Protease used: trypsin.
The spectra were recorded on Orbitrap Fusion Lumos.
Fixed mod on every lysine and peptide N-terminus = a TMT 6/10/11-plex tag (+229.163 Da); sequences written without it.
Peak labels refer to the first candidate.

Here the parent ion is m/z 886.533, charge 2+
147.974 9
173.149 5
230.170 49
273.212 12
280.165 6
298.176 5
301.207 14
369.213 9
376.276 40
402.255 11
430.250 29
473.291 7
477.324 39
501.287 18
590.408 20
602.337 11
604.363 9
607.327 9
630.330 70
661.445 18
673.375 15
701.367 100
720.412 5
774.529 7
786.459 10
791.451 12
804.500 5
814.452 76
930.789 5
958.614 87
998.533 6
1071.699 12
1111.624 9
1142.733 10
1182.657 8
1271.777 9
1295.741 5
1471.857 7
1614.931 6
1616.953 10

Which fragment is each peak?
mz,ion
376.276,y1
477.324,y2
590.408,y3
661.445,y4
774.529,y5
958.614,y7
1071.699,y8
1142.733,y9
1271.777,y10
1471.857,y12
301.207,b1
430.250,b2
501.287,b3
630.330,b4
701.367,b5
814.452,b6
998.533,b8
1111.624,b9
1182.657,b10
1295.741,b11
273.212,a1
402.255,a2
473.291,a3
602.337,a4
673.375,a5
786.459,a6
280.165,int. LPS-18
298.176,int. LPS
369.213,int. ALPS
230.170,cleaved tag

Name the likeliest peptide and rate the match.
{"AEAEALPSLAITK": "99%"}